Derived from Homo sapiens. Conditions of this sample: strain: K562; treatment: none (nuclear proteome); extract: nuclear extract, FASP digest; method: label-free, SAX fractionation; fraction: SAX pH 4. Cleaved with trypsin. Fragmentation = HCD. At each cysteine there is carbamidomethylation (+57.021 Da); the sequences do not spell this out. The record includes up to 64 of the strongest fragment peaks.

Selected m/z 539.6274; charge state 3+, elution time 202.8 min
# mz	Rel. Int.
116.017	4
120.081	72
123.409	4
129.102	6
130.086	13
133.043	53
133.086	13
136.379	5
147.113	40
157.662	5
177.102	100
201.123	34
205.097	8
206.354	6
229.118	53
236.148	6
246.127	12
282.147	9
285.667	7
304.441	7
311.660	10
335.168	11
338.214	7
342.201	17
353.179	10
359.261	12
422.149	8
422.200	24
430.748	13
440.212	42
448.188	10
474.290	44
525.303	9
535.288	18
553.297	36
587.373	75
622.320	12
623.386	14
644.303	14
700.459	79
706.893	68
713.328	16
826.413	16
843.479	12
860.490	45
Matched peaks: y1 at 147.113 | y3 at 359.261 | y4 at 474.290 | y5 at 587.373 | y6 at 700.459 | y7 at 860.490 | y7++ at 430.748 | y13++ at 706.893 | b2 at 205.097 | b7 at 644.303 | y1-H2O at 129.102 | y1-NH3 at 130.086 | a2 at 177.102 | internal-SL at 201.123 | internal-LD at 229.118 | internal-PPS at 282.147 | internal-LLD at 342.201 | internal-PPSA at 353.179 | internal-PPSAS at 440.212 | internal-PPSASL at 553.297 | imm F at 120.081 | imm C(cam) at 133.043
Peptide call: GFPPSASLCLLDLVK, 99%
Modifications: only the fixed ones
Elemental formula: C74H121N17O21S
Calculated monoisotopic mass: 1615.8644 Da
Intensity explained: 78%
Cleavages seen: 8 of 14
Source protein: DNA-dependent protein kinase catalytic subunit (PRKDC, P78527)
Taxon: Homo sapiens
Order not fixed by the main ion series: G1-F2, P3-S7, L13-V14